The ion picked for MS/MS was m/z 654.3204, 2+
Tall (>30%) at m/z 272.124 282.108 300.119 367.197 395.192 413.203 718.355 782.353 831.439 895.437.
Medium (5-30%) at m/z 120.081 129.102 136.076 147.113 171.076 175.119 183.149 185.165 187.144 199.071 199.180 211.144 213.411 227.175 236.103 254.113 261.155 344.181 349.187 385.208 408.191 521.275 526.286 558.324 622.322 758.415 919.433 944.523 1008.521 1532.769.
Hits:
* [Delta:H(2)C(2)]-DGTILC[Carbamidomethyl]TLM[Oxidation]NK [0.85]
PTMs: an acetaldehyde adduct on the N-terminus, carbamidomethylation on C6 and oxidation on M9; Monoisotopic mass: 1306.6261 Da; Error: +0.1 ppm; Explained intensity: 77%; Backbone bonds with an ion: 9 of 10; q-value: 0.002; Residues the ladder does not order: D1-G2
Peak labels: [(147.113, "y(1)"), (261.155, "y(2)"), (408.191, "y(3)"), (521.275, "y(4)"), (622.322, "y(5)"), (782.353, "y(6)"), (895.437, "y(7)"), (1008.521, "y(8)"), (199.071, "b(2)"), (300.119, "b(3)"), (413.203, "b(4)"), (526.286, "b(5)"), (129.102, "y(1)-H2O"), (558.324, "y(5)-CH4SO"), (718.355, "y(6)-CH4SO"), (831.439, "y(7)-CH4SO"), (944.523, "y(8)-CH4SO"), (282.108, "b(3)-H2O"), (395.192, "b(4)-H2O"), (171.076, "a(2)"), (272.124, "a(3)"), (385.208, "a(4)"), (199.180, "internal IL-CO"), (227.175, "internal IL")]

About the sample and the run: Sample source (organism): Homo sapiens. Proteins were cut into peptides with trypsin. Spectrometer: Q Exactive HF. Fragment peaks have been charge-reduced to 1+ wherever their charge could be determined.